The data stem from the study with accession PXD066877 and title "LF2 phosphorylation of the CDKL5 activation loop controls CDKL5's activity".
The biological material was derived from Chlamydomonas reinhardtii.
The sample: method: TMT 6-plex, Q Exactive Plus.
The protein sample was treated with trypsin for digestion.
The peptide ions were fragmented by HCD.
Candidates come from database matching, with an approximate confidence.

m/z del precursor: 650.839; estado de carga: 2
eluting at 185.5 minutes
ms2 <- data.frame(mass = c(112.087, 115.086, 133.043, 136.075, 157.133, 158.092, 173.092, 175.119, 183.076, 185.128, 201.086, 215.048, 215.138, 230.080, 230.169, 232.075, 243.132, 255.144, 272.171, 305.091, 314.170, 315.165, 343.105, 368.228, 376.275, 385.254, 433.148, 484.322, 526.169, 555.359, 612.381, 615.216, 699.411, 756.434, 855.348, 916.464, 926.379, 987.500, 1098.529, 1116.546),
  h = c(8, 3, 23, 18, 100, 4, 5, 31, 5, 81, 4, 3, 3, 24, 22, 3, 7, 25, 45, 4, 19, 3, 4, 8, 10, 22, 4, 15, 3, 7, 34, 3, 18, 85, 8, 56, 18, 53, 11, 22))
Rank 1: ALEAC[Carbamidomethyl]GSGAVLPR
Match confidence: near certain, 99%
Theoretical neutral mass: 1299.6605 Da | Species: Chlamydomonas reinhardtii | Observed mass: 1299.663 Da | Residues whose order the peaks leave open: A1-L2
Assignments: a2 (157.13); y8 (756.43); b2 (185.13); y9 (916.46); y10 (987.50); y2 (272.17); y6 (612.38); y1 (175.12); y2-NH3 (255.14); C(cam) immonium (133.04); y3 (385.25); y11 (1116.55); b3 (314.17); y7 (699.41); y4 (484.32); y11-H2O (1098.53); R-NH3 immonium (112.09); y3-NH3 (368.23); LE internal (243.13); y5 (555.36); EA-H2O internal (183.08); EA-CO internal (173.09); EA internal (201.09); C[Carbamidomethyl]GS internal (305.09); y1-NH3 (158.09); SGAV internal (315.17); AC[Carbamidomethyl] internal (232.08); LE-CO internal (215.14)